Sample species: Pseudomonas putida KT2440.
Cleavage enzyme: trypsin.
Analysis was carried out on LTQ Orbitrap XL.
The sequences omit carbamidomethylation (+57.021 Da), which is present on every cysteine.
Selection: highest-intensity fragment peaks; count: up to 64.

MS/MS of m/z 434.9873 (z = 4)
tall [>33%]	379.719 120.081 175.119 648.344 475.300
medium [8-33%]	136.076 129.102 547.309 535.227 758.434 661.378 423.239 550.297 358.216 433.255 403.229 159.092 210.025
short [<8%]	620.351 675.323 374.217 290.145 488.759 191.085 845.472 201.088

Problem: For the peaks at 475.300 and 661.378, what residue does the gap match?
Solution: Observed difference: 186.078. Matching residue: tryptophan (W). Residue mass: 186.079.

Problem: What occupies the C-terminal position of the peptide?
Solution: R = arginine.

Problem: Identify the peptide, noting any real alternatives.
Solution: RYLNTIMSPWATKR - firm, 99%

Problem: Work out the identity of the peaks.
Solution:
  175.119 y1
  475.300 y4
  661.378 y5
  758.434 y6
  379.719 y6(2+)
  845.472 y7
  423.239 y7(2+)
  488.759 y8(2+)
  433.255 b3
  547.309 b4
  648.344 b5
  620.351 a5
  136.076 immonium Y
  159.092 immonium W

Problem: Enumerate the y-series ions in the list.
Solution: y1, y4, y5, y6, y7 and y8.